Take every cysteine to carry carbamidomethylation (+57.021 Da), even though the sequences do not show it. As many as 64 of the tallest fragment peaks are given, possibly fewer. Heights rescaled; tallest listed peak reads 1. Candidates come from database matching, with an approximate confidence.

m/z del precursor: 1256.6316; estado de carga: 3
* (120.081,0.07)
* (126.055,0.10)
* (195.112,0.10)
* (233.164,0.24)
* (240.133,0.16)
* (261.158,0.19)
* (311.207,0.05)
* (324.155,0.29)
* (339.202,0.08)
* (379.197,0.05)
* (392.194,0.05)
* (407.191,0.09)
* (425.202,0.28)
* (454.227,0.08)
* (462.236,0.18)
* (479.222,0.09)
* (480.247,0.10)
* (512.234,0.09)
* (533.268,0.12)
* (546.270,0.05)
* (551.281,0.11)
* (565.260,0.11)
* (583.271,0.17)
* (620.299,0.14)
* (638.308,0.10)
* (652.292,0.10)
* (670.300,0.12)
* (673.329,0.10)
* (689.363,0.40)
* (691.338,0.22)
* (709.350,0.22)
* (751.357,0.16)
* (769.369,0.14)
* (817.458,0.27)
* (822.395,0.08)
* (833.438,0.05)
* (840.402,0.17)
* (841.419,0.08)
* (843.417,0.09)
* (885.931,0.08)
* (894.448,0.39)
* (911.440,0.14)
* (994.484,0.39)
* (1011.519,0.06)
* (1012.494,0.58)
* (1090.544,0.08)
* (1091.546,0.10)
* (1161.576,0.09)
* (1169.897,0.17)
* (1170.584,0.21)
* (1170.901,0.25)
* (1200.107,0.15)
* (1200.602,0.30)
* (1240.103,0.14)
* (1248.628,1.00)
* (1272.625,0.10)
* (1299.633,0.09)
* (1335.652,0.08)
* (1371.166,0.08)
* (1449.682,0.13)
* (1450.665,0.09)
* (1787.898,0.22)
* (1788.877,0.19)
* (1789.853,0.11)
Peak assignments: {"392.194": "y3 +NMK", "479.222": "y4 +S", "689.363": "y6 +PL", "817.458": "y7 +K", "1090.544": "y10 +SAD", "1161.576": "y11 +A", "1248.628": "y12 +S", "1335.652": "y13 +S", "1449.682": "y14 +N", "1787.898": "y18", "894.448": "y18^2+", "1200.107": "y25^2+", "261.158": "b2 +IF", "843.417": "b8", "1272.625": "b13", "885.931": "y18-NH3^2+", "1240.103": "y26-NH3^2+", "1011.519": "b10-H2O", "233.164": "a2", "240.133": "internal-APA", "324.155": "internal-PPE", "339.202": "internal-PAAV", "379.197": "internal-PPPS", "425.202": "internal-PPET", "454.227": "internal-PPSTA", "480.247": "internal-PPPST", "512.234": "internal-PPETS", "551.281": "internal-PPPSTA", "583.271": "internal-PPETSA", "120.081": "Imm-F", "1091.546": "y10 M+1", "1200.602": "y25^2+ M+1"}
Candidates: {"IFPPETSASVAATPPPSTASAPAAVNSSASADKPLSNMK": 0.90}
Modifications: none | Monoisotopic mass: 3766.8724 Da | Mass error: +0.2 ppm | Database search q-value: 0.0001 | From protein: Poly [ADP-ribose] polymerase 1 (PARP1, P09874) | Protein's organism: Homo sapiens | Precursor neutral mass: 3766.873 Da | Order taken from the database: I1-F2, P3-A8, S9-T13, P15-A21, P22-V25, S30-D32, P34-L35, N37-K39

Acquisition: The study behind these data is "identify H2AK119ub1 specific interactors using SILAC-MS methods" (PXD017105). The specimen is from Homo sapiens. The sample: strain: HEK293T; material: nuclear extract pull-down; extract: mononucleosome pull-down, in-gel digest; bait: H2AK119ub1 mononucleosome and unmodified H2A mononucleosome mixed. Peptides were produced with trypsin as the protease. Instrument used: Q Exactive. Fragmentation used: HCD.